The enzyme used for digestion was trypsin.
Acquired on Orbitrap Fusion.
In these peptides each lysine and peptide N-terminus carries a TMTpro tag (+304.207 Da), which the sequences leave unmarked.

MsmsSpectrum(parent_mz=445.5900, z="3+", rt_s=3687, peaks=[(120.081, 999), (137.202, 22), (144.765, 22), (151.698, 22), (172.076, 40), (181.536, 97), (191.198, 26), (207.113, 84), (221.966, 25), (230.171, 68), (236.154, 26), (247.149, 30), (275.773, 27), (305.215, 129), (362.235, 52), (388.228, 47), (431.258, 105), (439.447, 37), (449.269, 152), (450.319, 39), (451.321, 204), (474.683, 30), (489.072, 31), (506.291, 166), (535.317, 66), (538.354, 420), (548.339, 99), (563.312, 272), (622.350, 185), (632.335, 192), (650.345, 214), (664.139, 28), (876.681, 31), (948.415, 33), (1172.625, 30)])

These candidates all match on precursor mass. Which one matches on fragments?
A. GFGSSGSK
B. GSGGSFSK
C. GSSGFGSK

Selected: B, GSGGSFSK.

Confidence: secure, 99%
Marked peaks: immonium F (120.081), cleaved tag (305.215), b1 (362.235), b2-H2O (431.258), b2 (449.269), y1 (451.321), b3 (506.291), a4 (535.317), y2 (538.354), b4 (563.312), a5 (622.350), b5-H2O (632.335), b5 (650.345)